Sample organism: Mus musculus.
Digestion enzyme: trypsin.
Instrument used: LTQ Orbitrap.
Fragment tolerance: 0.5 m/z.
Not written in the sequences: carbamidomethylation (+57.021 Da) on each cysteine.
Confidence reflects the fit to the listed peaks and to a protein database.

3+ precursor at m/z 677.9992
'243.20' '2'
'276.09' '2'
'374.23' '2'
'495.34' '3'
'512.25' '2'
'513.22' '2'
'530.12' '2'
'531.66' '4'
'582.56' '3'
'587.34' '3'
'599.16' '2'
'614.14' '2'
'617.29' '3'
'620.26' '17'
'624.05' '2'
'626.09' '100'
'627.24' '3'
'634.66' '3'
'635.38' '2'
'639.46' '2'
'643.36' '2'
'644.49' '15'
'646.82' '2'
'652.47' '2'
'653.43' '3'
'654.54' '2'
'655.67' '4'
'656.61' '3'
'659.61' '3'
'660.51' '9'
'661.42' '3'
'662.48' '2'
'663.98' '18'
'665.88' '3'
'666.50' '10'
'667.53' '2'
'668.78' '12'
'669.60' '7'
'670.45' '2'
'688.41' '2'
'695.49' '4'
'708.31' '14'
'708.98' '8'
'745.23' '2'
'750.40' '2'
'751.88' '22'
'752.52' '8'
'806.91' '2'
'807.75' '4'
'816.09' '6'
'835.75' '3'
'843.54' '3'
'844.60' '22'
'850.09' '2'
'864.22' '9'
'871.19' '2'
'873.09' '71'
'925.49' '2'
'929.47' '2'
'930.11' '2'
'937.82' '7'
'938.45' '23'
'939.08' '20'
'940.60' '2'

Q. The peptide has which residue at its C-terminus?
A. Lysine, symbol K.

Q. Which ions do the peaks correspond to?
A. 495.34 [y(4)] | 599.16 [b(7)-H2O] | 617.29 [b(7)] | 626.09 [y(18)+++] | 644.49 [y(11)++] | 660.51 [b(14)-H2O++] | 663.98 [y(12)-H2O++] | 695.49 [y(6)] | 708.31 [y(13)++] | 745.23 [b(9)] | 751.88 [y(14)++] | 816.09 [y(15)++] | 844.60 [y(16)++] | 873.09 [y(17)++] | 925.49 [y(8)] | 938.45 [y(18)++]

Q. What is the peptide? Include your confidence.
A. {"GVMGGQSAGPQHTEAETIQK(+6)": "99%"}

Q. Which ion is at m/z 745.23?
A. At m/z 745.23 the ion is b(9), which denotes the first 9 residues (GVMGGQSAG), charge 1+.

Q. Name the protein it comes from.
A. General vesicular transport factor p115 (Uso1, Q9Z1Z0), residues 6 to 25.

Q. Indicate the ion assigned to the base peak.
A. The signal at m/z 626.09 corresponds to y(18)+++, namely the last 18 residues (MGGQSAGPQHTEAETIQK), charge 3+.